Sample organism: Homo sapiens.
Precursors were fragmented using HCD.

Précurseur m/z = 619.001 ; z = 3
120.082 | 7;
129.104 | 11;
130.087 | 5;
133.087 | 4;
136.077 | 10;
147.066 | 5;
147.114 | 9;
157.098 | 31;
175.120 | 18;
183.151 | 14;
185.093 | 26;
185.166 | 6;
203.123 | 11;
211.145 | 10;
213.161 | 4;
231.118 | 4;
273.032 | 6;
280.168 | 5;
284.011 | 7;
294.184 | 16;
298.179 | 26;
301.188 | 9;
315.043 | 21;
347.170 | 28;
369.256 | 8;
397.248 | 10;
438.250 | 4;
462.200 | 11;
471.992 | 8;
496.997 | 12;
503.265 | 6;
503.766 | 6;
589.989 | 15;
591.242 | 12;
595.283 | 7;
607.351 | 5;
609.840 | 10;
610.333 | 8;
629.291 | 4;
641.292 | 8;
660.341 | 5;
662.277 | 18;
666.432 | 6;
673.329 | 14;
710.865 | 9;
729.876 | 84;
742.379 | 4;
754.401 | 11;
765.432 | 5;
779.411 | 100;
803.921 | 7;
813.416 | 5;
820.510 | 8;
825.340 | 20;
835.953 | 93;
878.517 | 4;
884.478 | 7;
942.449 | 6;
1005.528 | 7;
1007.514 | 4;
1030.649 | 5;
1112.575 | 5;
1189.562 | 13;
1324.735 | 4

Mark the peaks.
{"136.08": "imm Y", "157.10": "a2", "175.12": "y1", "183.15": "internal PL-28", "185.09": "b2", "185.17": "internal LV-28", "211.15": "internal PL", "213.16": "internal LV", "280.17": "b3-18", "298.18": "b3", "347.17": "y3", "397.25": "b4", "462.20": "y4", "589.99": "y16^3", "591.24": "y5", "595.28": "y11^2", "662.28": "y6", "666.43": "b6", "673.33": "y12^2", "729.88": "y13^2", "779.41": "y14^2", "820.51": "b8", "825.34": "y7", "835.95": "y15^2", "884.48": "y16^2", "1030.65": "b10", "1189.56": "y11"}

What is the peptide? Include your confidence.
SPLVLRPGPIYAEDGDR, confident